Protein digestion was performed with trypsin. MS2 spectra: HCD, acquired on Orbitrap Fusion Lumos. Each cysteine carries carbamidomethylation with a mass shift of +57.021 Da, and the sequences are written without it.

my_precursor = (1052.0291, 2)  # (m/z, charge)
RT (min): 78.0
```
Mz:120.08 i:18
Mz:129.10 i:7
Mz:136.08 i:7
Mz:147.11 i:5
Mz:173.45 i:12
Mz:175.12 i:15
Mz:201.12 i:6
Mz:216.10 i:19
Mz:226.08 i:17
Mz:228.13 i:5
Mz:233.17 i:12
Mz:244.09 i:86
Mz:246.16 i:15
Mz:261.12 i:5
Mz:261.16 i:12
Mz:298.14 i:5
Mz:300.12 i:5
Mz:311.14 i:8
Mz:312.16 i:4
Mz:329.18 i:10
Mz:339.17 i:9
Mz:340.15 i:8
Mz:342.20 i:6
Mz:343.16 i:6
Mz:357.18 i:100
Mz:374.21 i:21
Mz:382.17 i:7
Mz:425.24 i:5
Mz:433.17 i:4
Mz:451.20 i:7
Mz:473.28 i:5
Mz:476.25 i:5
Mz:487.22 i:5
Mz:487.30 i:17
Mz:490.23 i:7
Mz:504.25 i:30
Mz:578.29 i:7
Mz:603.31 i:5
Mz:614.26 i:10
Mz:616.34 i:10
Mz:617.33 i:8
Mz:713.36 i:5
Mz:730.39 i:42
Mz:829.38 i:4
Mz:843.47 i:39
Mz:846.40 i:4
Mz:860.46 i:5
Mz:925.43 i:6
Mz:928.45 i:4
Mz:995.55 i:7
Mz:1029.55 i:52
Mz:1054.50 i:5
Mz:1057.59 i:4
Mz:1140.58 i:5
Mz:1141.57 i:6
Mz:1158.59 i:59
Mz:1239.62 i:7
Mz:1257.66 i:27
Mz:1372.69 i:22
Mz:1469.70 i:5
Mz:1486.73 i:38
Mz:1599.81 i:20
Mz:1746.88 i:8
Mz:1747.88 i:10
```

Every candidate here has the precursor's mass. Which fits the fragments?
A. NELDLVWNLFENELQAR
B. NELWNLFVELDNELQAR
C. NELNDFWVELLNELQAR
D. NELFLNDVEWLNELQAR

NELFLNDVEWLNELQAR (D). Matched b and y ions by option: 9 for A, 9 for B, 10 for C and 19 for D.

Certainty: confident, 99%
Fragment annotation: y1 +R 175.12; y2 +A 246.16; y3 +Q 374.21; y4 +L 487.30; y5 +E 616.34; y6 +N 730.39; y7 +L 843.47; y8 +W 1029.55; y9 +E 1158.59; y10 +V 1257.66; y11 +D 1372.69; y12 +N 1486.73; y13 +L 1599.81; y14 +F 1746.88; b2 +NE 244.09; b3 +L 357.18; b4 +F 504.25; b5 +L 617.33; b7 +ND 846.40; y9-H2O 1140.58; y9-NH3 1141.57; b2-H2O 226.08; b3-H2O 339.17; b3-NH3 340.15; b4-NH3 487.22; b6-H2O 713.36; b7-NH3 829.38; b8-NH3 928.45; b12-H2O 1469.70; a2 216.10; a3 329.18; a4 476.25; internal LN 228.13; internal LF-CO 233.17; internal LF 261.16; internal LND 343.16; internal FLND 490.23; immonium F 120.08; y14 isotope 1747.88